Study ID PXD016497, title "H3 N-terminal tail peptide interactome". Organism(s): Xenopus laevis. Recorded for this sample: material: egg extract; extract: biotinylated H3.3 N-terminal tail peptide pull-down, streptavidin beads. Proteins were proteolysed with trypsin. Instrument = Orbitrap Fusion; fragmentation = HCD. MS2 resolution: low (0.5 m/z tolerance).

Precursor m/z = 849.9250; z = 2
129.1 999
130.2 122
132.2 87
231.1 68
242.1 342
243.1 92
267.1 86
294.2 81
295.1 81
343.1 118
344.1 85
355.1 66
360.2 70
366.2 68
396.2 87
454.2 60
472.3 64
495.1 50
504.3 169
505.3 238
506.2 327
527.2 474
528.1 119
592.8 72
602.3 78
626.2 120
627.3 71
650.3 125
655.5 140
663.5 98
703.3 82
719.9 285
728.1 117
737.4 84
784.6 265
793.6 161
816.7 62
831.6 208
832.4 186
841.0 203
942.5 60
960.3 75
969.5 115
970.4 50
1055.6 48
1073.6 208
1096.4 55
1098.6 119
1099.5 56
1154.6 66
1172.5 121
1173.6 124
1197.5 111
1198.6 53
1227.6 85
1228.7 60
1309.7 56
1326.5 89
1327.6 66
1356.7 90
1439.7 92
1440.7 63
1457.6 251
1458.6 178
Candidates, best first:
1. LKTEEETELVHEEL: high, 99%
Monoisotopic mass: 1697.8360 Da; Mass error: -0.3 ppm; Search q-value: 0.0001; Measured neutral mass: 1697.835 Da
Peak identities:
- y1, 132.2
- y4, 527.2
- y5, 626.2
- y8, 969.5
- y9, 1098.6
- y10, 1227.6
- y11, 1356.7
- y12, 1457.6
- y13²⁺, 793.6
- b2, 242.1
- b3, 343.1
- b4, 472.3
- b8, 960.3
- b9, 1073.6
- b10, 1172.5
- b11, 1309.7
- b11²⁺, 655.5
- b12²⁺, 719.9
- y12-H2O, 1439.7
- b4-H2O, 454.2
- b8-H2O, 942.5
- b9-H2O, 1055.6
- b10-H2O, 1154.6
- b13²⁺ or y13-H2O²⁺, 784.6
- parent-H2O²⁺, 841.0
- y4 M+1, 528.1
- y8 M+1, 970.4
- y9 M+1, 1099.5
- y10 M+1, 1228.7
- y12-H2O M+1, 1440.7
- y12 M+1, 1458.6